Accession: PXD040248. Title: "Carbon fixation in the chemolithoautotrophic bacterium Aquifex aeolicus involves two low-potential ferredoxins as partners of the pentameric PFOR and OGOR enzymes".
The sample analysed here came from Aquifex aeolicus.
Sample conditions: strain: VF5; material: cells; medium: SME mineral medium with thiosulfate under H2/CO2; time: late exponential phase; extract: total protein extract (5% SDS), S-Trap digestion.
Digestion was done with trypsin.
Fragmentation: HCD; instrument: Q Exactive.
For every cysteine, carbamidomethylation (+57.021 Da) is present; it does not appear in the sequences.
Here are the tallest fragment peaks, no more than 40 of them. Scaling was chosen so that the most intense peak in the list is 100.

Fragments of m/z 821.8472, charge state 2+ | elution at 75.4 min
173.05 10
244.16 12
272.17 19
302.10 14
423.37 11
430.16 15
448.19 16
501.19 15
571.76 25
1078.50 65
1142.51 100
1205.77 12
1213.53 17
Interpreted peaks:
ion	m/z
y_10	1142.51
y_10²⁺	571.76
y_11 +A	1213.53
b_2 +DG	173.05
b_3 +E	302.10
b_4 +Q	430.16
b_5 +A	501.19
y_10-CH4SO	1078.50
Candidate peptides:
1. DGEQAPGFSM(+15.99)TTEEK 0.90
Chemical formula: C67H103N17O29S; Calculated monoisotopic mass: 1641.6828 Da; Intensity explained: 79%; Source protein: 2-isopropylmalate synthase (leuA, O67862); Location: 14-28; Taxon: Aquifex aeolicus; Stretches of unproven order: D1-G2, P6-K15